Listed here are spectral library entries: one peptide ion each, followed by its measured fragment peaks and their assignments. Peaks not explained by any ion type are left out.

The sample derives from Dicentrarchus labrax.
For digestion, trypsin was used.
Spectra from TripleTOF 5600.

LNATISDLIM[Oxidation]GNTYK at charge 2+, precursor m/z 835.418
136.076: 45 [imm Y]; 299.176: 179 [b3]; 382.203: 337 [b4-H2O]
383.194: 90 [b4-NH3]; 400.220: 313 [b4]; 495.289: 269 [b5-H2O]
513.300: 90 [b5]; 582.295: 134 [y5]; 712.310: 67 [y6-NH3]
715.354: 112 [b7]; 729.332: 358 [y6]; 826.425: 134 [prec-H2O++]
842.391: 313 [y7]; 941.546: 157 [b9]; 955.506: 90 [y8]
1070.503: 336 [y9]; 1093.556: 246 [y10-CH4SO]; 1157.546: 999 [y10]
1270.624: 721 [y11]; 1360.678: 45 [b13]; 1442.693: 246 [y13]
Probability: 90%

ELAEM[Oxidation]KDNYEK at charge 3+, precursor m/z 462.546
215.139: 122 [a2]; 296.155: 191 [b3-H2O]; 381.841: 229 [y9+++]
398.700: 160 [y6++]; 456.547: 709 [prec-H2O+++]; 472.215: 298 [y7++]
527.727: 374 [y8-H2O++]; 536.735: 298 [y8++]; 668.300: 229 [y5]
796.370: 92 [y6]; 1143.496: 999 [y9]
Probability: 99%